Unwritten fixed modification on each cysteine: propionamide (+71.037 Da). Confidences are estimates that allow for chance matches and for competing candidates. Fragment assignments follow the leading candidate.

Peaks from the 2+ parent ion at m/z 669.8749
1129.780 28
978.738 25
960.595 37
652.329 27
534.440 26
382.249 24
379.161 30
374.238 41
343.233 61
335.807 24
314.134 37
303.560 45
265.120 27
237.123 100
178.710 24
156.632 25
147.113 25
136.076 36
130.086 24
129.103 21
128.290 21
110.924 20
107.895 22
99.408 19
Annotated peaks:
y1 +K: 147.113
y3 +PV: 343.233
y8: 960.595
b2 +TY: 265.120
b3 +N: 379.161
y1-H2O: 129.103
y1-NH3: 130.086
a2: 237.123
Y immonium: 136.076
Likeliest peptide: TYNYVNKLPVK - 0.90
PTMs: none
Error: +0.7 ppm
Bond coverage: 4 of 10
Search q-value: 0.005
Organism: Bos taurus
Neutral mass: 1337.735 Da
Stretches of unproven order: T1-Y2, Y4-L8, P9-V10

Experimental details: The sample comes from Bos taurus. Recorded for this sample: strain: German Holstein; material: kidney cortex and medulla; medium: total mixed ration, 15% crude protein. The protease here was trypsin. Tandem mass spectra were obtained on Q Exactive HF.